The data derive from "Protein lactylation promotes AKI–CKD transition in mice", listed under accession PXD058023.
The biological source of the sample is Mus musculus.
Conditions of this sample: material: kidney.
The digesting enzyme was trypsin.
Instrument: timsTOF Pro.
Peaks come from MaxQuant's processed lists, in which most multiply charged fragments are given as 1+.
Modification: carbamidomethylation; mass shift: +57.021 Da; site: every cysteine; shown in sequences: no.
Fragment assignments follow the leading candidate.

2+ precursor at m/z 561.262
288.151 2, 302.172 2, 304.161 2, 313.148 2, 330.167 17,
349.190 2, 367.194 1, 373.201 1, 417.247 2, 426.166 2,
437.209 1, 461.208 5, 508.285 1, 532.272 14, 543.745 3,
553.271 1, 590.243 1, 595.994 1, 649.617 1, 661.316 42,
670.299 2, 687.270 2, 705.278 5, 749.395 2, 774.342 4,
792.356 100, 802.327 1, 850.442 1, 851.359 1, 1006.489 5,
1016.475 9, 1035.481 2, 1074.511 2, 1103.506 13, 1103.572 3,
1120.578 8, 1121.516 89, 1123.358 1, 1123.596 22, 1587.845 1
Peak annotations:
304.161  y2+
417.247  y3+
532.272  y4+
661.316  y5+
792.356  y6+
1006.489  y7+
330.167  b2+
461.208  b3+
590.243  b4+
705.278  b5+
774.342  y6-H2O+
687.270  b5-H2O+
302.172  a2+
1121.516  parent+
Putative peptide: DK(hib)MEDIER, probability 90%
Mods: hydroxyisobutyrylation on K2
Molecular formula: C45H76N12O19S
Backbone bonds with an ion: 6 of 7
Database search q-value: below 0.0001
Protein: Structural maintenance of chromosomes protein 3 (Smc3, Q9CW03)
Residues: 265-272
Residues the ladder does not order: E7-R8